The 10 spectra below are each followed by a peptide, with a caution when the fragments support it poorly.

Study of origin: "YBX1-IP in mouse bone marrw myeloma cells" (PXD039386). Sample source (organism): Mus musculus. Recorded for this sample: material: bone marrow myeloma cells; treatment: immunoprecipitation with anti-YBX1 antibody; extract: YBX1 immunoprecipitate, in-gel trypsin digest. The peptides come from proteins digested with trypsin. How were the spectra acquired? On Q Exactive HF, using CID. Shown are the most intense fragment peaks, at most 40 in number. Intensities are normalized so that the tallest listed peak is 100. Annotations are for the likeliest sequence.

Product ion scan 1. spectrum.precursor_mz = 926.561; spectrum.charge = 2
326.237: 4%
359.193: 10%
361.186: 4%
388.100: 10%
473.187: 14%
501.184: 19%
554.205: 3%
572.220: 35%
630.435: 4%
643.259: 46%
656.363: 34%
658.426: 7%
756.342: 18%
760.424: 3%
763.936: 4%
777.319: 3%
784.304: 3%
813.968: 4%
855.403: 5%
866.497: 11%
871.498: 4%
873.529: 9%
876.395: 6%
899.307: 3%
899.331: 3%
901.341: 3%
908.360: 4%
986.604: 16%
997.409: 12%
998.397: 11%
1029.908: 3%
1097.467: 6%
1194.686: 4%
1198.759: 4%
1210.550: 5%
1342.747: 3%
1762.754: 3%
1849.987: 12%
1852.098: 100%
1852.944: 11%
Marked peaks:
| m/z | ion |
|---|---|
| 359.193 | y3 |
| 656.363 | y6 |
| 866.497 | y8 |
| 1194.686 | y12 |
| 763.936 | y14^2 |
| 658.426 | b5 |
| 873.529 | b8 |
| 986.604 | b9 |
| 630.435 | a5 |
| 1852.098 | p |
Candidates:
1) LLVK[+57.0215]FGSAIPIPSLPDK	speculative, 35%

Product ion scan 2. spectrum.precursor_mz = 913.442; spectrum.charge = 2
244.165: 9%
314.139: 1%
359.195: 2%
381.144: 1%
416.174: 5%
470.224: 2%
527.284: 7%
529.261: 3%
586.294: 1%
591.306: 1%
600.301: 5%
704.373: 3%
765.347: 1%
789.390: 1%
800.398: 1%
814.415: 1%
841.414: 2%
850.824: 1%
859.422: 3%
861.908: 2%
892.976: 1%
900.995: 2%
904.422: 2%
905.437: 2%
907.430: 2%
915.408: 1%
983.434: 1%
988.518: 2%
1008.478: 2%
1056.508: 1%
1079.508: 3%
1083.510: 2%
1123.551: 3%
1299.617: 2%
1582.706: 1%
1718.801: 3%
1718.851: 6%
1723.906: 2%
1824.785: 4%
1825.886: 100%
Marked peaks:
| m/z | ion |
|---|---|
| 244.165 | y2 |
| 359.195 | y3 |
| 527.284 | y5 |
| 907.430 | y8 |
| 1008.478 | y9 |
| 1079.508 | y10 |
| 416.174 | b3 |
| 529.261 | b4 |
| 600.301 | b5 |
| 1056.508 | b9 |
| 1299.617 | b11 |
| 1582.706 | b14 |
| 800.398 | b7-18 |
| 904.422 | p-18^2 |
Candidates:
1) [+57.0215]-TQELAFATHQDPADPK	fair, 70%

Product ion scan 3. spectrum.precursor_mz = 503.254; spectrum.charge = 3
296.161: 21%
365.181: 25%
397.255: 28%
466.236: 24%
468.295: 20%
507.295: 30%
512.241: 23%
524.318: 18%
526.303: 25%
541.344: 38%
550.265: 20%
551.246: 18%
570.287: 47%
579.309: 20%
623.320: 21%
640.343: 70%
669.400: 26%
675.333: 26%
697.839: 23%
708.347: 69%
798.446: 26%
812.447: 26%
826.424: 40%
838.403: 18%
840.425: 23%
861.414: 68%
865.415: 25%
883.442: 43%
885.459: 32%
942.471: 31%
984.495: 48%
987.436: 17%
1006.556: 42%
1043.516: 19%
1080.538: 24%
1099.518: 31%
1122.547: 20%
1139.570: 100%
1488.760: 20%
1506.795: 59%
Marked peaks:
| m/z | ion |
|---|---|
| 397.255 | y3 |
| 526.303 | y4 |
| 640.343 | y5 |
| 826.424 | y6 |
| 883.442 | y7 |
| 984.495 | y8 |
| 1099.518 | y9 |
| 550.265 | y9^2 |
| 697.839 | y12^2 |
| 296.161 | b3 |
| 623.320 | y5-17 |
Candidates:
1) LQ[-17.0265]ALDTGWNELHK	fair, 70%

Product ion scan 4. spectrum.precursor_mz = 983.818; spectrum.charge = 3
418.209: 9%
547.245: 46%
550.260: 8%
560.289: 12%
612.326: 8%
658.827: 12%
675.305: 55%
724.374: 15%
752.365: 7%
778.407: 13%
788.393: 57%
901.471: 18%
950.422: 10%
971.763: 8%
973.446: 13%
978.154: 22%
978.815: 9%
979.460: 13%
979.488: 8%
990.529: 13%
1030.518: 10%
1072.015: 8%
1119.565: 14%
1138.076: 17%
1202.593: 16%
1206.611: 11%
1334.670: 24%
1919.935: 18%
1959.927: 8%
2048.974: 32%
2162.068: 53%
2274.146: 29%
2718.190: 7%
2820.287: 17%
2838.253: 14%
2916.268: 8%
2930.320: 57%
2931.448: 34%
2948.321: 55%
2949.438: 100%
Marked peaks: none made
Candidates: not identified

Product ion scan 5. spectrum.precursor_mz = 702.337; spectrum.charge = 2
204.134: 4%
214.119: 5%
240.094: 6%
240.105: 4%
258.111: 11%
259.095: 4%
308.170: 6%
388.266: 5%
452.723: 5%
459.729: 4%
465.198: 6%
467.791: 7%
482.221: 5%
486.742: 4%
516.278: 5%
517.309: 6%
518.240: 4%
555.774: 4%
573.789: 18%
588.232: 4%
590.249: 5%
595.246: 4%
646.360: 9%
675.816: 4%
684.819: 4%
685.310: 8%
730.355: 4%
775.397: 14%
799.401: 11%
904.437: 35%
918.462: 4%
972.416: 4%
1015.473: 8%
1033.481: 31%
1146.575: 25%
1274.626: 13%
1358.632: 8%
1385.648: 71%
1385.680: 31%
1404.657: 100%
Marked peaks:
| m/z | ion |
|---|---|
| 388.266 | y3 |
| 517.309 | y4 |
| 646.360 | y5 |
| 775.397 | y6 |
| 904.437 | y7 |
| 452.723 | y7^2 |
| 1033.481 | y8 |
| 1146.575 | y9 |
| 573.789 | y9^2 |
| 1274.626 | y10 |
| 258.111 | b2 |
| 1015.473 | y8-18 |
| 240.094 | b2-18 |
| 482.221 | b4-18 |
Candidates:
1) EQLEEEEEAK[+14.0157]R	fair, 65%
2) EQLEEEEEAKR[+14.0157]	speculative, 15%
3) EQLEEEEE[+14.0157]AKR	speculative, 5%
The site of the modification is ambiguous.

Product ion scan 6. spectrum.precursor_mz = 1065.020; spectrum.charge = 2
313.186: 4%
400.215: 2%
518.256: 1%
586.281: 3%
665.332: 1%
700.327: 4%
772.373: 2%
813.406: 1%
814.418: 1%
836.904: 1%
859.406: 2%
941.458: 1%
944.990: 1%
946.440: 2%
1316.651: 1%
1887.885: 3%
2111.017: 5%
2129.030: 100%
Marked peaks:
| m/z | ion |
|---|---|
| 518.256 | y4 |
| 665.332 | y5 |
| 859.406 | y7 |
| 946.440 | y8 |
| 772.373 | y14^2 |
| 836.904 | y15^2 |
| 1887.885 | y18 |
| 313.186 | b3 |
| 400.215 | b4 |
| 586.281 | b6 |
| 700.327 | b8 |
| 813.406 | b9 |
| 941.458 | b10 |
| 2129.030 | p |
Candidates:
1) [+57.0215]-LAASGEGGLQELSGHFENQK	fair, 75%

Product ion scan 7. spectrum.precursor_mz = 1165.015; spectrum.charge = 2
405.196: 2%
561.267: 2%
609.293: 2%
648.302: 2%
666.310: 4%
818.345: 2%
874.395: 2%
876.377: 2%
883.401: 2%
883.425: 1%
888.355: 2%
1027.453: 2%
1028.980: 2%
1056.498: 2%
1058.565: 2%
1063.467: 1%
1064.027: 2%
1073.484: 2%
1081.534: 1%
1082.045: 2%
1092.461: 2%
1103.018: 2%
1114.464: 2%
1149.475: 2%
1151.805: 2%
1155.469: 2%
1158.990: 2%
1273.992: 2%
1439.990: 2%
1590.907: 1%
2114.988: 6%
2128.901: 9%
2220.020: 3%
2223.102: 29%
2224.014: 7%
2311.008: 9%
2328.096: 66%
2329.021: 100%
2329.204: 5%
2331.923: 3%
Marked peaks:
| m/z | ion |
|---|---|
| 609.293 | y4 |
| 2128.901 | y18 |
| 666.310 | b7 |
| 1092.461 | y8-17 |
| 561.267 | b6-18 |
| 648.302 | b7-18 |
| 874.395 | b9-18 |
| 2329.021 | p |
Candidates:
1) SLSSGFSPEEAQQQDEE[+57.0215]FEK	speculative, 15%
2) SLSSGFSPEEAQQQDEEFE[+57.0215]K	speculative, 15%
The site of the modification is ambiguous.

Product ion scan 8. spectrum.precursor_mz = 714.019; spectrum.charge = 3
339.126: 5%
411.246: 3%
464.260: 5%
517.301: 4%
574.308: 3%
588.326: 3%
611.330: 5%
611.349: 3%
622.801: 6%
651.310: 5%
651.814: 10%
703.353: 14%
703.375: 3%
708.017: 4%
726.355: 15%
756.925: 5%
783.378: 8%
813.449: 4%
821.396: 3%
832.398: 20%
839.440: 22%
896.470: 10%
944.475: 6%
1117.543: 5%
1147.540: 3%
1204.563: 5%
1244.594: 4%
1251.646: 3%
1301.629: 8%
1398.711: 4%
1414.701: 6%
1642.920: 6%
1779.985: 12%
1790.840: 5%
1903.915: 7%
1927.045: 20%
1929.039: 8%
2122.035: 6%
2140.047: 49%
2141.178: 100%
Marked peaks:
| m/z | ion |
|---|---|
| 411.246 | y3 |
| 574.308 | y4 |
| 703.353 | y5 |
| 832.398 | y6 |
| 1117.543 | y8 |
| 1204.563 | y9 |
| 1301.629 | y10 |
| 651.310 | y10^2 |
| 1414.701 | y11 |
| 1790.840 | y14 |
| 1903.915 | y15 |
| 464.260 | b4 |
| 611.330 | b5 |
| 726.355 | b6 |
| 839.440 | b7 |
| 708.017 | p-18^3 |
| 2140.047 | p |
Candidates:
1) HVINFDLPSD[+57.0215]IEEYVHR	fair, 65%
2) HVINFDLPSDIE[+57.0215]EYVHR	speculative, 5%
The site of the modification is ambiguous.

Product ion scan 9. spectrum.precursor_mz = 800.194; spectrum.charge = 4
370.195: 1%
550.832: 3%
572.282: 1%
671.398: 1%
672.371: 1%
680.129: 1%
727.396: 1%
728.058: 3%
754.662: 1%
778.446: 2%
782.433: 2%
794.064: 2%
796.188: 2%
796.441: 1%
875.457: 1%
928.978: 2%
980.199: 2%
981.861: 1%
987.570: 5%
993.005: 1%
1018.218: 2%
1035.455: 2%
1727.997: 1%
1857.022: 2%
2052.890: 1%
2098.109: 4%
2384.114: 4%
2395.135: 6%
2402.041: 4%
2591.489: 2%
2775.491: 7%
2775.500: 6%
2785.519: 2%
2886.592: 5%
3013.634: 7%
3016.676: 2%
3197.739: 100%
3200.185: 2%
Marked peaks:
| m/z | ion |
|---|---|
| 778.446 | y7 |
| 928.978 | y15^2 |
| 993.005 | y16^2 |
| 2098.109 | y17 |
| 2785.519 | y23 |
| 3013.634 | y25 |
| 782.433 | y26^4 |
| 987.570 | b9 |
| 550.832 | b10^2 |
| 671.398 | b12^2 |
| 1727.997 | b15 |
| 1857.022 | b16 |
| 2775.491 | b24 |
| 980.199 | b25^3 |
| 3197.739 | p |
Candidates:
1) ALEVIRPAHILQEKEEQH[+57.0215]QLAVNAYLK	speculative, 30%

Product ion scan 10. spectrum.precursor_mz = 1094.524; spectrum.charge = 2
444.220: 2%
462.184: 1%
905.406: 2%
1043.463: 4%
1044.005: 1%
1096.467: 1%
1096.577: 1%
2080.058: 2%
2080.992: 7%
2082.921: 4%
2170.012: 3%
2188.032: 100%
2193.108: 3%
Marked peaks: none made
Candidates: no peptide assigned